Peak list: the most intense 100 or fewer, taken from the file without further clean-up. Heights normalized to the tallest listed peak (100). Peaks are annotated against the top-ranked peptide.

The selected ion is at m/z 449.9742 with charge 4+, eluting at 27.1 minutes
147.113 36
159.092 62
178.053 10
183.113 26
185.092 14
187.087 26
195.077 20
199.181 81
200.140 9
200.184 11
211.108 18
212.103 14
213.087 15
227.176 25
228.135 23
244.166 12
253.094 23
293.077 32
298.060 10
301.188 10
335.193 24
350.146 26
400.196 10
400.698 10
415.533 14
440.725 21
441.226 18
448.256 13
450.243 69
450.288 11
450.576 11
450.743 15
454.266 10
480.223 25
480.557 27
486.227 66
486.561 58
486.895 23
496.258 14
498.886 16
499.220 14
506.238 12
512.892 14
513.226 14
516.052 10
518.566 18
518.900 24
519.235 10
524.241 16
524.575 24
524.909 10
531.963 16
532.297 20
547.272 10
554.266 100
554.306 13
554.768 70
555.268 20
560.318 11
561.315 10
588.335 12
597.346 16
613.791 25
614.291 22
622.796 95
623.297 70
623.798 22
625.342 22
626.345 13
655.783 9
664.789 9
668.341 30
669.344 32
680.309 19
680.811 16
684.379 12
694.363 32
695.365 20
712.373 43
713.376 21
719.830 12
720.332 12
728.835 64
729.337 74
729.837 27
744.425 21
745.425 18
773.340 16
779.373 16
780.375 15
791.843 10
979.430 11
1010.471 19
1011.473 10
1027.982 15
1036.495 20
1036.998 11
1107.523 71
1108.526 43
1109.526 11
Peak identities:
147.113,y1+
335.193,y3+
547.272,y5+
1010.471,y8+
1107.523,y9+
554.266,y9++
622.796,y10++
415.533,y10+++
680.309,y11++
728.835,y12++
486.227,y12+++
524.241,y13+++
227.176,b2+
613.791,y10-H2O++
719.830,y12-H2O++
199.181,a2+
350.146,int PDH
773.340,int PC[Carbamidomethyl]FRPD
200.184,a2+ M+1
486.561,y12+++ M+1
486.895,y12+++ M+2
524.575,y13+++ M+1
524.909,y13+++ M+2
554.768,y9++ M+1
555.268,y9++ M+2
614.291,y10-H2O++ M+1
623.297,y10++ M+1
623.798,y10++ M+2
680.811,y11++ M+1
720.332,y12-H2O++ M+1
729.337,y12++ M+1
729.837,y12++ M+2
1011.473,y8+ M+1
1108.526,y9+ M+1
1109.526,y9+ M+2
Sequence: ILNPDHPC[Carbamidomethyl]FRPDSTK - 99%
Molecular formula: C78H121N23O24S | Calculated monoisotopic mass: 1795.8676 Da | Bond coverage: 9 of 14 | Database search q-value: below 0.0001

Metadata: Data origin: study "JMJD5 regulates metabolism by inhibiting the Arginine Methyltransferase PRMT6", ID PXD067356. Organisms in this study: Homo sapiens and Mus musculus. Sample details: genotype: JMJD5 catalytically dead mutant. Protein digestion was performed with trypsin. MS instrument: Orbitrap Fusion Lumos | fragmentation: HCD.